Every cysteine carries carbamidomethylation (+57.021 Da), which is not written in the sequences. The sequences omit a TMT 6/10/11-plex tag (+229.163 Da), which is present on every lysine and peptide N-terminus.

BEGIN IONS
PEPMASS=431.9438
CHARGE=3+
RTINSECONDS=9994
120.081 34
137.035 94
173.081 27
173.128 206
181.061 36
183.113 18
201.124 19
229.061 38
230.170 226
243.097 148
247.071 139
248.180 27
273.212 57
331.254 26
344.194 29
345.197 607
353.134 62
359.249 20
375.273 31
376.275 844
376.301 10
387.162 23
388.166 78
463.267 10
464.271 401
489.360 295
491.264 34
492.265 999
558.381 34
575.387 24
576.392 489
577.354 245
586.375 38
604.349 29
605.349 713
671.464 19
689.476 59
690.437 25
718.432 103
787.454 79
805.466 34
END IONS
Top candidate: DFLLSLK (secure, 99%)
Chemical formula: C56[13C]8H106N10[15N]2O15
Calculated monoisotopic mass: 1292.8110 Da
Precursor error: -1.1 ppm
Explained intensity: 85%
Bonds covered: 6 of 6
Protein's organism: Homo sapiens
Precursor neutral mass: 1292.810 Da
Labelled peaks:
120.081: imm. F
173.128: internal LS-CO
183.113: internal LS-H2O
201.124: internal LS
230.170: whole tag
345.197: b1
359.249: y1-NH3
376.275: y1
464.271: a2
489.360: y2
492.265: b2
558.381: y3-H2O
576.392: y3
577.354: a3
605.349: b3
671.464: y4-H2O
689.476: y4
690.437: a4
718.432: b4
787.454: b5-H2O
805.466: b5

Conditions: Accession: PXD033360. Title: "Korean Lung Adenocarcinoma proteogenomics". The biological source of the sample is Homo sapiens. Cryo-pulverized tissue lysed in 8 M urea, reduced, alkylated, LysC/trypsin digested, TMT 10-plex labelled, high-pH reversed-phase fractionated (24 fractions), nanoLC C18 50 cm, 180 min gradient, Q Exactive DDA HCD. The sample: material: lung tissue; clinical group: never-smoker lung adenocarcinoma without EGFR or ALK alteration; extract: tryptic peptides, high-pH reversed-phase fraction, global proteome; fraction: 24. For digestion, trypsin was used. Mass spectrometer Q Exactive, fragmentation HCD.